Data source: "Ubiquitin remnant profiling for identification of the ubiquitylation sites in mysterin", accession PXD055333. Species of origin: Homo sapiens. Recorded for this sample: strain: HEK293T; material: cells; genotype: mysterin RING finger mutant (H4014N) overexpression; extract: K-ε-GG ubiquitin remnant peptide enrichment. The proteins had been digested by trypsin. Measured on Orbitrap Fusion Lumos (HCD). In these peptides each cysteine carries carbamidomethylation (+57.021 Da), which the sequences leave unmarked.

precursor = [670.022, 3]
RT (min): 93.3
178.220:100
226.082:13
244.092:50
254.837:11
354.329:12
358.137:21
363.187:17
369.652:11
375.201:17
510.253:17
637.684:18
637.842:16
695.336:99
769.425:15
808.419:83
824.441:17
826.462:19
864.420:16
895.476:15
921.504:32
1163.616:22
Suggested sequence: DQNIFVQK(gg)LLGQFSEK
Reliability: almost certain, 99%
Close rivals: none in contention
Share of listed intensity explained: 61%; Backbone bonds with an ion: 8 of 15; Organism: Homo sapiens; Neutral mass: 2007.044 Da; Order taken from the database: D1-Q2, F5-K8, G11-Q12, S14-K16
Marked peaks:
178.220:100 = none
226.082:13 = b2-H2O
244.092:50 = b2
254.837:11 = none
354.329:12 = none
358.137:21 = b3
363.187:17 = y3
369.652:11 = none
375.201:17 = internal-NIF
510.253:17 = y4
637.684:18 = none
637.842:16 = y10-NH3^2
695.336:99 = y6
769.425:15 = y12^2
808.419:83 = y7
824.441:17 = none
826.462:19 = none
864.420:16 = none
895.476:15 = none
921.504:32 = y8
1163.616:22 = none